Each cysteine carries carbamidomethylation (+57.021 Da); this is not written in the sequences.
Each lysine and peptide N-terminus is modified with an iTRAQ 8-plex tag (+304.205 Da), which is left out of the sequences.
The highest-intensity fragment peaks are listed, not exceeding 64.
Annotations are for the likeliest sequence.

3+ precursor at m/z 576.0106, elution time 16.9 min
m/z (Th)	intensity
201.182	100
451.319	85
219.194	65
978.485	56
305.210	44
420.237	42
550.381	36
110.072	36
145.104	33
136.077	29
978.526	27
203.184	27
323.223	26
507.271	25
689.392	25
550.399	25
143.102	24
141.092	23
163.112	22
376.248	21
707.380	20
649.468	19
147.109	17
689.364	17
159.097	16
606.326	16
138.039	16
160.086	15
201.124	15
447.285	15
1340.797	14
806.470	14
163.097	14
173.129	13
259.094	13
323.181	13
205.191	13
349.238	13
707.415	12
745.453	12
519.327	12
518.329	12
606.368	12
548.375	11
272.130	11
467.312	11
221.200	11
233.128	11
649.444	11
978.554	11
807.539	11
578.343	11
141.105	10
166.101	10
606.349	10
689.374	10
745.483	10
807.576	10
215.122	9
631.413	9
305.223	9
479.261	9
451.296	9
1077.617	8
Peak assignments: 451.319 y1 | 550.381 y2 | 649.444 y3 | 420.237 b1 | 507.271 b2 | 606.349 b3 | 707.380 b4 | 806.470 b5 | 978.485 b7 | 689.374 b4-H2O | 578.343 a3 | 305.210 cleaved tag
Proposed peptide: DSVTVGDVVVK [confident, 99%]
PTMs: only the fixed ones; Calculated monoisotopic mass: 1725.0134 Da; Precursor error: -2.0 ppm; Share of listed intensity explained: 28%; Bond coverage: 9 of 10; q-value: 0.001; Neutral mass: 1725.010 Da

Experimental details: This one is from Arachis hypogaea. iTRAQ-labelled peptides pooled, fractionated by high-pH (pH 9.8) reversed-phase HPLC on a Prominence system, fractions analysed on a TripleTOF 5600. Sample details: run type: fraction series; material: shell; extract: high-pH reversed-phase peptide fraction; itraq channels: mixed treatment conditions. enzyme=trypsin. Data acquired on TripleTOF 5600.